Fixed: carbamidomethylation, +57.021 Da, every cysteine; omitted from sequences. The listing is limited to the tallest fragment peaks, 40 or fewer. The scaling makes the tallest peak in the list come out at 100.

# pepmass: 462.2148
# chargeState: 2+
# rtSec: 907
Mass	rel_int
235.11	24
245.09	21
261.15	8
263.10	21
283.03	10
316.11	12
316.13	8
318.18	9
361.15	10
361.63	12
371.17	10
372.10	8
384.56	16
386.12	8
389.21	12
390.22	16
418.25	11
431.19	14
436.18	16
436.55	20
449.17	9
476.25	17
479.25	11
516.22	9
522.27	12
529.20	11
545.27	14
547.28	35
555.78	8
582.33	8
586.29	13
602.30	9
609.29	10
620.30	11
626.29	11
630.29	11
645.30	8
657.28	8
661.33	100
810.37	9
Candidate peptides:
#1 DFNASAGGGK	99%
Modifications: none
Monoisotopic mass: 922.4145 Da
Precursor mass error: +0.6 ppm
Bond coverage: 6 of 9
From protein: Catalase-peroxidase (katG, O31066)
Species: Caulobacter vibrioides
Order not fixed by the main ion series: D1-F2, G8-K10
Identified fragments:
y3: 261.15
y4: 318.18
y5: 389.21
y6: 476.25
y7: 547.28
y8: 661.33
b2-H2O: 245.09
a2: 235.11

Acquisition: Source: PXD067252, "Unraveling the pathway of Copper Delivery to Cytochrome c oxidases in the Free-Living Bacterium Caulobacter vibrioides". The sample under study is from Caulobacter vibrioides NA1000. Sample details: strain: NA1000; material: whole cells. Digestion of the proteins employed trypsin. Mass spectrometer: timsTOF Pro.